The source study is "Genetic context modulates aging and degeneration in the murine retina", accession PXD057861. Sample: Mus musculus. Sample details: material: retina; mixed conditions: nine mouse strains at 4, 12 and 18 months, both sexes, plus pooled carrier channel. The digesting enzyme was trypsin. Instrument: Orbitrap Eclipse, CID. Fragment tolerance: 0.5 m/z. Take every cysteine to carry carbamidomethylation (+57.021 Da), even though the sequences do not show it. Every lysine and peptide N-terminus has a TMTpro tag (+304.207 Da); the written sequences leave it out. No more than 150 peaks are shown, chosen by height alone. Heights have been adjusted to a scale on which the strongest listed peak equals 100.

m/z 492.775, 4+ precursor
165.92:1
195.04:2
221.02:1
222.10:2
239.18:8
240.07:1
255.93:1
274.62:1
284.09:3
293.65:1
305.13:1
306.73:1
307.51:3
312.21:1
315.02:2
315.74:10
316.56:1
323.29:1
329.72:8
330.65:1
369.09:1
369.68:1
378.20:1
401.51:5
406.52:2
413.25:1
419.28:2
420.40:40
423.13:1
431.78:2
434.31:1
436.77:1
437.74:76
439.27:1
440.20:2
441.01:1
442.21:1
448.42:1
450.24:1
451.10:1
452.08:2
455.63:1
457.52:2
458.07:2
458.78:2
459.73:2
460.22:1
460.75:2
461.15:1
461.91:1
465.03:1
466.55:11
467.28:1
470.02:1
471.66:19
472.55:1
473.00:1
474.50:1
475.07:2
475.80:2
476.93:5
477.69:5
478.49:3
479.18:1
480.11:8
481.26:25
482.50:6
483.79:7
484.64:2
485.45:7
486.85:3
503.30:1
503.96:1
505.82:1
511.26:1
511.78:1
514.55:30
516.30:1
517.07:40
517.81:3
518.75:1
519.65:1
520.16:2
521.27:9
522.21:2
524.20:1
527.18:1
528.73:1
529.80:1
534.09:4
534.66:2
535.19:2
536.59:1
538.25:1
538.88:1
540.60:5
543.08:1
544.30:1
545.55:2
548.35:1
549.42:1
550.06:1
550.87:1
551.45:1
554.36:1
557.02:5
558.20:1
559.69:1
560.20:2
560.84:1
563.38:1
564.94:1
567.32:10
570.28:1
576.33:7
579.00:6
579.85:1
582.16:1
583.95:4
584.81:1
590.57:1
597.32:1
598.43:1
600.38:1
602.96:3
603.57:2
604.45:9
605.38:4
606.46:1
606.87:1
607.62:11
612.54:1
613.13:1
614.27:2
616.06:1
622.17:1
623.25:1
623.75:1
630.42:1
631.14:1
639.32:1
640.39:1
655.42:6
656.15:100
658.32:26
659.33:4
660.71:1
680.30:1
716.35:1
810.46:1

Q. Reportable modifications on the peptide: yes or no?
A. Modifications to report: none.

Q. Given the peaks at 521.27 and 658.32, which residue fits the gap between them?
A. Measured gap 137.05 versus residue mass 137.06: a match to histidine (H).

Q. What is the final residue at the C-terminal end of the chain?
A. Arginine, symbol R.

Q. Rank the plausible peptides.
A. DTHPGEPEKPPR [98%]

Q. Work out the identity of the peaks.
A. 514.55 [y6 2+]; 579.00 [y7 2+]; 607.62 [y8 2+]; 656.15 [y9 2+]; 437.74 [y9 3+]; 517.07 [y11 3+]; 420.40 [b1]; 521.27 [b2]; 658.32 [b3]; 471.66 [b6 2+]; 522.21 [b2 isotope]; 659.33 [b3 isotope]

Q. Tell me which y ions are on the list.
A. y6, y7, y8, y9 and y11.

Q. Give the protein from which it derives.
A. Myelin expression factor 2 (Myef2, Q8C854), residues 26 to 37.